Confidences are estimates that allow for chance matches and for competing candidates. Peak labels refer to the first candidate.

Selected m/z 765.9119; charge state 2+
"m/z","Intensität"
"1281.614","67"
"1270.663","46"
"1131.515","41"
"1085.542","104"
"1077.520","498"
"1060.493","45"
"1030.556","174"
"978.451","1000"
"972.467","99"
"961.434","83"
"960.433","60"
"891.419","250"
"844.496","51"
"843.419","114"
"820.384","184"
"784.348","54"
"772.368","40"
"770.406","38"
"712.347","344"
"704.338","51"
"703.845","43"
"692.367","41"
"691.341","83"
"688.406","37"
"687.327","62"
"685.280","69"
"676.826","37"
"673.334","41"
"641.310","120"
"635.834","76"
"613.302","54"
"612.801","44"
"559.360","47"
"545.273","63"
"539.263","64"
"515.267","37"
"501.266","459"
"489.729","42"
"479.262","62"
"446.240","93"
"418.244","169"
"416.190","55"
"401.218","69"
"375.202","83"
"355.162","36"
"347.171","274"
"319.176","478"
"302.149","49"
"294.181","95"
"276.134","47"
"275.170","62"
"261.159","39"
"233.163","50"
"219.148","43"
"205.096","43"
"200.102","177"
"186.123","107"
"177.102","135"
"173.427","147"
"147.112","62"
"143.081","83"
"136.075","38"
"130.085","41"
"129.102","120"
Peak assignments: 147.112 [y1 +K] | 275.170 [y2 +Q] | 501.266 [y4 +PE] | 687.327 [y6 +AD] | 843.419 [y8 +GV] | 972.467 [y9 +E] | 1085.542 [y10 +L] | 1270.663 [y12 +GK] | 635.834 [y12²⁺] | 261.159 [b2 +FL] | 559.360 [b5 +GKL] | 688.406 [b6 +E] | 844.496 [b8 +GV] | 1030.556 [b10 +AD] | 129.102 [y1-H2O] | 130.085 [y1-NH3] | 233.163 [a2] | 355.162 [PEQ internal]
Ranking:
1. FLGKLEGVADPEQK (0.99)
Modified residues: none
Molecular formula: C69H111N17O22
Calculated mass: 1529.8090 Da
Precursor mass error: +0.2 ppm
Matched intensity: 23%
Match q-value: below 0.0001
Source protein: GMP synthase (glutamine-hydrolyzing) (guaA, A0ABV1D2J3)
Protein positions: 204-217
Observed mass: 1529.809 Da
Residues whose order the peaks leave open: F1-L2, G3-K4, G7-V8, A9-D10, P11-E12

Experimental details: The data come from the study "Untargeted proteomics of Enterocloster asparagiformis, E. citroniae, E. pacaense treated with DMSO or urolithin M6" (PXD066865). The enzyme used for digestion was trypsin. For these measurements the instrument was Orbitrap Fusion.